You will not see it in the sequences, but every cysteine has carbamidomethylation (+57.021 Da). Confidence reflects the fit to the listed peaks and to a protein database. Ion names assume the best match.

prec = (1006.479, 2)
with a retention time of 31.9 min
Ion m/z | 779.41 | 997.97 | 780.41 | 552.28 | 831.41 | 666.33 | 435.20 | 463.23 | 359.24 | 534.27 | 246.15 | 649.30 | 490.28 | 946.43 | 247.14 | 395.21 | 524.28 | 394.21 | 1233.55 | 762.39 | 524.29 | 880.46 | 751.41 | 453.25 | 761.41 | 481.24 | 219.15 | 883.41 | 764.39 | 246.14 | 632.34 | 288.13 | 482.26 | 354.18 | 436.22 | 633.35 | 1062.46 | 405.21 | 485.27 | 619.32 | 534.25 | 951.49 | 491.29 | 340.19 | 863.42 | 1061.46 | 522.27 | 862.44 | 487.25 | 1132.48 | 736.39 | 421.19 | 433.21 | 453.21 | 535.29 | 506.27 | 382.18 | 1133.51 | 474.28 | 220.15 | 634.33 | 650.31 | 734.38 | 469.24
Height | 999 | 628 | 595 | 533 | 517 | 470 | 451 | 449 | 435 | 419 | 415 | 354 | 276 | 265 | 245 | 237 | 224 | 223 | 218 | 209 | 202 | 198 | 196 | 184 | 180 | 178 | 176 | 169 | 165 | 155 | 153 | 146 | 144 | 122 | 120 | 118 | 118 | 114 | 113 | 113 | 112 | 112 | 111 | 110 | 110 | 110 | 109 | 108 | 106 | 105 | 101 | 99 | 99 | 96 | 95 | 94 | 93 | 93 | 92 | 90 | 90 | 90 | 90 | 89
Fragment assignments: y2 at 246.15, y3 at 359.24, y4 at 490.28, y5 at 619.32, y7 at 831.41, y8 at 946.43, y9 at 1061.46, y10 at 1132.48, y11 at 1233.55, y16++ at 883.41, b2 at 247.14, b3 at 394.21, b4 at 481.24, b5 at 552.28, b6 at 666.33, b7 at 779.41, b8 at 880.46, b9 at 951.49, b4-H2O at 463.23, b5-H2O at 534.27, b6-NH3 at 649.30, b7-H2O at 761.41, b7-NH3 at 762.39, b8-H2O at 862.44, b8-NH3 at 863.42, a2 at 219.15, a4 at 453.25, a5 at 524.29, a7 at 751.41, precursor-NH3++ at 997.97, internal FFSA at 453.21, y9 isotope at 1062.46
Likeliest peptide: VFFSANITADDPDEMIAR (prob. 99%)
Theoretical neutral mass: 2010.9357 Da
Share of listed intensity explained: 66%
Neutral mass: 2010.943 Da
Stretches of unproven order: V1-F2, P12-D13, A17-R18

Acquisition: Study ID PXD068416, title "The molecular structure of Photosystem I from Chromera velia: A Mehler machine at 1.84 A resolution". The analysed material came from Chromera velia. Sample details: extract: in-gel tryptic digest. Digest: trypsin. Acquisition instrument: timsTOF SCP.